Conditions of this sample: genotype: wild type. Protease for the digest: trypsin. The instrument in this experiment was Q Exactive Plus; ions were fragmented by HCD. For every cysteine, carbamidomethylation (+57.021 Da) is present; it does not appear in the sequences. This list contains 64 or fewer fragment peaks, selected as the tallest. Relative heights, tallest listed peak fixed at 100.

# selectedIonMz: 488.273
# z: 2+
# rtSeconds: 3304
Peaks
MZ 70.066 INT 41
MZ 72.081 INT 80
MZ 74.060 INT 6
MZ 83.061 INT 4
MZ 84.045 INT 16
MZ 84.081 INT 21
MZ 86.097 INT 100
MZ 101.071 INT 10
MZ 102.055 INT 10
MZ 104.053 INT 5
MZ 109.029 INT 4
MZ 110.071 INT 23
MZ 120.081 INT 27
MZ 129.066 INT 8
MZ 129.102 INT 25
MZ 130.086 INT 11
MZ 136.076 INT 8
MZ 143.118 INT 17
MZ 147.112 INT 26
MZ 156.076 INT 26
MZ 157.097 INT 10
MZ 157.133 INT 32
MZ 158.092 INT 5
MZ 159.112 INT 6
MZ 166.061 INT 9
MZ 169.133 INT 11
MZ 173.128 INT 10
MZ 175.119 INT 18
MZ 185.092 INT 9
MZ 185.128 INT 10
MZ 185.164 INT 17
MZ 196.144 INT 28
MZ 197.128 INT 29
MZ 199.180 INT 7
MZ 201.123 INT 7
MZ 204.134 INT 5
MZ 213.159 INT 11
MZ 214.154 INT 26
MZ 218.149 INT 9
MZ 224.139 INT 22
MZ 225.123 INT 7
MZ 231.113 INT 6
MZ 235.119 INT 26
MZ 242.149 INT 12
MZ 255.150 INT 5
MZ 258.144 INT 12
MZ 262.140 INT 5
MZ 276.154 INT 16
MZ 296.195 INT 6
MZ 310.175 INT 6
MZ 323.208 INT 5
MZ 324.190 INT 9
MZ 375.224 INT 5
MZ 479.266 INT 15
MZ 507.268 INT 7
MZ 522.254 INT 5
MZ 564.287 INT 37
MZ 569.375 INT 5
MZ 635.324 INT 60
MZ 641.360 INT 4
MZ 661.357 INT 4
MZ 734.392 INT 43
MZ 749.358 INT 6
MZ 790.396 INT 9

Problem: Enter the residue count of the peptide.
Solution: Residue count: 9.

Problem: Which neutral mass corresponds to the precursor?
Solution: Take the m/z, subtract 1.00728, multiply what remains by 2, and you get 974.531 Da.

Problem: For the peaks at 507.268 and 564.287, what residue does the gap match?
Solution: Observed 57.019, residue mass 57.021, matched to glycine (G).

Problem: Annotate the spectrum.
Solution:
- 175.119: y1
- 507.268: y4
- 564.287: y5
- 635.324: y6
- 734.392: y7
- 242.149: b2
- 158.092: y1-NH3
- 224.139: b2-H2O
- 225.123: b2-NH3
- 323.208: b3-H2O
- 324.190: b3-NH3
- 101.071: a1
- 214.154: a2
- 479.266: precursor-H2O++
- 129.066: internal AG
- 185.164: internal LV-CO
- 213.159: internal LV
- 72.081: immonium V
- 84.045: immonium Q-NH3
- 86.097: immonium L/I
- 120.081: immonium F

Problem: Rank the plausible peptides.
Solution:
  QLVAGGQFR: secure, 99%